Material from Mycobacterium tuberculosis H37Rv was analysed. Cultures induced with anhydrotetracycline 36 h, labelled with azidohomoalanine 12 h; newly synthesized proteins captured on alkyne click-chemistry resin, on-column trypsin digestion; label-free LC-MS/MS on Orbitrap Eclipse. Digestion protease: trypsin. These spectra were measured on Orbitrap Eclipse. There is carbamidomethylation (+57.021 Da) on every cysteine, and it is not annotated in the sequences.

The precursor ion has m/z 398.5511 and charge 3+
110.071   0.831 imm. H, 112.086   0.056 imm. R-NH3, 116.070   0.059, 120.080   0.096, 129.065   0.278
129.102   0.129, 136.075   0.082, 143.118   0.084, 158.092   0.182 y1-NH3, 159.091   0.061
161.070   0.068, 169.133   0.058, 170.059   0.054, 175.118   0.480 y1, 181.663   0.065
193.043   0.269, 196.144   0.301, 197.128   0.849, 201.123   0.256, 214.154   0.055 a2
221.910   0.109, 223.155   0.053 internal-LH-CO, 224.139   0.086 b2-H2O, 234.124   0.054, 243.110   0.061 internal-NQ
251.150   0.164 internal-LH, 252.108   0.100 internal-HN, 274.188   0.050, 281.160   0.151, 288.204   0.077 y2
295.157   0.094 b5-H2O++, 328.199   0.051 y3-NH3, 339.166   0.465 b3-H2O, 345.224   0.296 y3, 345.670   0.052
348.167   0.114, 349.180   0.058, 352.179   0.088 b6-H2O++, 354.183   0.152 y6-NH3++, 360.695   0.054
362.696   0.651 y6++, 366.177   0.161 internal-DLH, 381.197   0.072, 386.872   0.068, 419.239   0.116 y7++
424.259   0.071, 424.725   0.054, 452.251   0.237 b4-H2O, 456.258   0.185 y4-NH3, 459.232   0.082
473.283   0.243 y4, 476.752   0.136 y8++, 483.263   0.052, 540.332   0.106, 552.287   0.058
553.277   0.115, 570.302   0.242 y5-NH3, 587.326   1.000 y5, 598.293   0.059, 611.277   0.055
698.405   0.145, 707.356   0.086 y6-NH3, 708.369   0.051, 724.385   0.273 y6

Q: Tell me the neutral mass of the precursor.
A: Multiplying (m/z − 1.00728) by 3 gives a neutral mass of 1192.631 Da.

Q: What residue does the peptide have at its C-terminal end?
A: R = arginine.

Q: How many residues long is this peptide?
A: Residue count: 10.

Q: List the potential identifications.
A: QIDLHNQGLR (prob. 99%)